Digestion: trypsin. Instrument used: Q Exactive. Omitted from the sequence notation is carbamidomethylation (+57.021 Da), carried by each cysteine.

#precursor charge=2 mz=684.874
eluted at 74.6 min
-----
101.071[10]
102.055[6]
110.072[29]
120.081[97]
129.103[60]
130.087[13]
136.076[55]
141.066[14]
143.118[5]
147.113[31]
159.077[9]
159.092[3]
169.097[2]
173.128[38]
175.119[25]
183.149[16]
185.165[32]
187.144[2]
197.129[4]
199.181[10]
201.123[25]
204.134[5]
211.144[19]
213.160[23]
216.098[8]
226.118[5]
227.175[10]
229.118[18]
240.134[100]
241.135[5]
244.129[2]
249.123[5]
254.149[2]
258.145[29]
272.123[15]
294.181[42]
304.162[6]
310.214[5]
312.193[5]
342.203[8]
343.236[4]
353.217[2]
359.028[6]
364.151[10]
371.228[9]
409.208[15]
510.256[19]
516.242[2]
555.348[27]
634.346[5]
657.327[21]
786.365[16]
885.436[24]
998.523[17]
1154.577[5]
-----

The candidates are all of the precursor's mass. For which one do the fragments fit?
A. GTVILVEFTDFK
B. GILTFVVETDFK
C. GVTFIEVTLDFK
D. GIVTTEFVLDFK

Select A (GTVILVEFTDFK).

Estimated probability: 99%
Marked peaks:
102.055,immonium E
120.081,immonium F
129.103,y1-H2O
130.087,y1-NH3
141.066,b2-H2O
147.113,y1
159.077,b2
173.128,int. TV-CO
185.165,int. VI-CO
199.181,int. IL-CO
201.123,int. TV
213.160,int. VI
227.175,int. IL
229.118,int. VE
240.134,b3-H2O
249.123,int. FT
258.145,b3
294.181,y2
342.203,int. LVE
343.236,a4
353.217,b4-H2O
364.151,int. FTD
371.228,b4
409.208,y3
510.256,y4
657.327,y5
786.365,y6
885.436,y7
998.523,y8